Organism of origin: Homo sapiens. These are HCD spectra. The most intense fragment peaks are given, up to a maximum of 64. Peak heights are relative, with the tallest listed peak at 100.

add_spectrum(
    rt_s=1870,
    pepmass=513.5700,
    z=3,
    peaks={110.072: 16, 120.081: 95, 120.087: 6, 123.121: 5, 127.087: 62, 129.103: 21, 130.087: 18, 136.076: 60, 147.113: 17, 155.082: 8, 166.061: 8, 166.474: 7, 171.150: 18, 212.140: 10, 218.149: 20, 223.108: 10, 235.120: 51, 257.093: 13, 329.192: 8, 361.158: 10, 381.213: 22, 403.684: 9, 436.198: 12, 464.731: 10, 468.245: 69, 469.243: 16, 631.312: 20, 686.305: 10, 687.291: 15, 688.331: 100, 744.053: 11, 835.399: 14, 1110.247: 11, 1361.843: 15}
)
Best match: GPPHNSNFGYSYAK (90%)
Elemental formula: C70H95N19O21 | Intensity explained: 79% | Cleavages seen: 8 of 13 | Source protein: GDP-L-fucose synthase (GFUS, Q13630) | Residues: 134-147
Assignments:
- 688.331: y6
- 120.081: imm F
- 468.245: y4
- 127.087: a2
- 136.076: imm Y
- 235.120: int. PH
- 381.213: y3
- 129.103: y1-18
- 631.312: y5
- 218.149: y2
- 130.087: y1-17
- 147.113: y1
- 110.072: imm H
- 687.291: b7-17
- 835.399: y7
- 436.198: int. PHNS
- 686.305: b7-18
- 155.082: b2